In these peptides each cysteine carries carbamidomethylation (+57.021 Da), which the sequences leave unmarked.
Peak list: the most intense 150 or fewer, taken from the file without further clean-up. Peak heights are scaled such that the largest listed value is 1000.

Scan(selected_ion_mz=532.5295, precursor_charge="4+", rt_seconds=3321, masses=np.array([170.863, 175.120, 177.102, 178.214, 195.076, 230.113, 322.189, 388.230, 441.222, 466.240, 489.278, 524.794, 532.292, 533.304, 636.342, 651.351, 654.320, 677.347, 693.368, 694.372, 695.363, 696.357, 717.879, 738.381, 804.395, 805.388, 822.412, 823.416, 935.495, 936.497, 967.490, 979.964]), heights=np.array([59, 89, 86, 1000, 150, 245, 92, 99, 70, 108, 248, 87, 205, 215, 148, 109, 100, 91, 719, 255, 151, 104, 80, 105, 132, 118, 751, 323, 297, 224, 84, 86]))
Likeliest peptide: TQLAHGSPTGK(+114.04)IEGFTNVR
Confidence in the match: 0.90
Elemental formula: C91H147N29O30
Calculated monoisotopic mass: 2126.0869 Da
Mass error: +1.0 ppm
Share of listed intensity explained: 58%
Bond coverage: 8 of 18
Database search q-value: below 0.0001
Source protein: PDZ domain-containing protein GIPC3 (GIPC3, Q8TF64)
Location: 41-59
Species: Homo sapiens
Neutral mass: 2126.089 Da
Peak assignments: 822.412 = y7 | 693.368 = y6 | 823.416 = y7 M+1 | 935.495 = y8 | 694.372 = y6 M+1 | 489.278 = y4 | 230.113 = b2 | 936.497 = y8 M+1 | 636.342 = y5 | 804.395 = y7-H2O | 805.388 = y7-NH3 | 388.230 = y3 | 322.189 = int. LAH | 175.120 = y1 | 717.879 = b13(2+)

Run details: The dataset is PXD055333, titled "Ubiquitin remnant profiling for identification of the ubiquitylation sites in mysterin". The sample comes from Homo sapiens. Sample conditions: strain: HEK293T; material: cells; genotype: mysterin RING finger mutant (H4014N) overexpression; extract: K-ε-GG ubiquitin remnant peptide enrichment. The digest was prepared with trypsin. The mass spectrometer used was Orbitrap Fusion Lumos, with HCD as the fragmentation method.